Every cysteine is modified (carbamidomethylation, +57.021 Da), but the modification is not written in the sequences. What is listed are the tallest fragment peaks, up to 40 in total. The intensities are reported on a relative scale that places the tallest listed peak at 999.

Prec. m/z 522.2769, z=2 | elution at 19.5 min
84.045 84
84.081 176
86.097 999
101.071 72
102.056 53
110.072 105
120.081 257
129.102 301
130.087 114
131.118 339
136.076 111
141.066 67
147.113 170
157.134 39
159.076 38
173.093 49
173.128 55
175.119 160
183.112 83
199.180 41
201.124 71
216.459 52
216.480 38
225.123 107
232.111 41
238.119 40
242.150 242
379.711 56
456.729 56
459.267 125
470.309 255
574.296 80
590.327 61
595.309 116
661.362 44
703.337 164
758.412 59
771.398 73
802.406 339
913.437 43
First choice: LQVEDVQGR
Estimated confidence: confident, 99%
Mods: none
Formula: C43H74N14O16
Error: -1.4 ppm
Share of listed intensity explained: 47%
Bonds covered: 5 of 8
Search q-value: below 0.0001
From protein: Small ribosomal subunit protein eS1 (EmuJ_001011600, A0A068YJF4)
Position in protein: 97-105
Taxon: Echinococcus multilocularis
Residues the ladder does not order: L1-Q2, V6-G8
Labelled peaks:
175.119 → y1
459.267 → y4
574.296 → y5
703.337 → y6
802.406 → y7
242.150 → b2
913.437 → y8-NH3
456.729 → y8-H2O++
225.123 → b2-NH3
84.045 → imm. E-H2O
86.097 → imm. L/I
101.071 → imm. Q
102.056 → imm. E

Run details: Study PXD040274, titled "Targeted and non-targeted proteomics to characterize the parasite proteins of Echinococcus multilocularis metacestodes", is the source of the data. The sample was prepared from Echinococcus multilocularis. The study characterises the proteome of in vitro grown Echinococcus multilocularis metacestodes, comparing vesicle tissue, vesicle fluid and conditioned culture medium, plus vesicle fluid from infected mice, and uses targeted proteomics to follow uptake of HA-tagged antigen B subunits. Sample details: material: metacestode vesicle tissue; method: nanoLC C18, Q Exactive, data-dependent label-free. Proteolysis was carried out with trypsin. Note that fragmentation was by HCD.